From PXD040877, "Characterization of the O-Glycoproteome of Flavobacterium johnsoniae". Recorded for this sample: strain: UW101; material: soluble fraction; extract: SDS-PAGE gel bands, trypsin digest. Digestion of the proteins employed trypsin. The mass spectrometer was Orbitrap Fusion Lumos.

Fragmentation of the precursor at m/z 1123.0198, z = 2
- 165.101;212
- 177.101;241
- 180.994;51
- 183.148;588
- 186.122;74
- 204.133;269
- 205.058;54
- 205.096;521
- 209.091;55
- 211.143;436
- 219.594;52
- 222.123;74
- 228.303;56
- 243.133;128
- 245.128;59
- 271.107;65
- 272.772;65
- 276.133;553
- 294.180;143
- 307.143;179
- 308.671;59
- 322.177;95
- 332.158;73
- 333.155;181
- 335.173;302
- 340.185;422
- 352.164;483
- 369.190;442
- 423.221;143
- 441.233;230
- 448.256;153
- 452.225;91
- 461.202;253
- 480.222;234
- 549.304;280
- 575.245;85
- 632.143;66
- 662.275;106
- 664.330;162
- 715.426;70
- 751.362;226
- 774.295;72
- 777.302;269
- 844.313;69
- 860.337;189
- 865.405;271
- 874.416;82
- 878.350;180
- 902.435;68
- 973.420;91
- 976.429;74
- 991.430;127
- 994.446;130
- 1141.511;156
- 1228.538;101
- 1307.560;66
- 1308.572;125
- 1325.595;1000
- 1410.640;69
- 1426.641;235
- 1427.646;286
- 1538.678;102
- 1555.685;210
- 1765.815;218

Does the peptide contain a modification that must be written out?
None.

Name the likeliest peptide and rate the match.
FGFQPIETPSFENSDTLMGK
Probability correct: 0.99

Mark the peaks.
  204.133 y2
  335.173 y3
  448.256 y4
  549.304 y5
  664.330 y6
  751.362 y7
  865.405 y8
  994.446 y9
  1141.511 y10
  1228.538 y11
  1325.595 y12
  1426.641 y13
  1555.685 y14
  1765.815 y16
  205.096 b2
  352.164 b3
  480.222 b4
  186.122 y2-H2O
  976.429 y9-H2O
  1308.572 y12-NH3
  874.416 y16-H2O 2+
  902.435 b8-H2O
  177.101 a2
  452.225 a4
  183.148 internal-PI-CO
  211.143 internal-PI
  243.133 internal-IE
  276.133 internal-FQ
  332.158 internal-PSF
  333.155 internal-GFQ
  340.185 internal-PIE
  441.233 internal-PIET
  461.202 internal-PSFE
  575.245 internal-PSFEN
  662.275 internal-PSFENS
  1427.646 y13 isotope

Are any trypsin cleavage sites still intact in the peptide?
Missed sites: 0.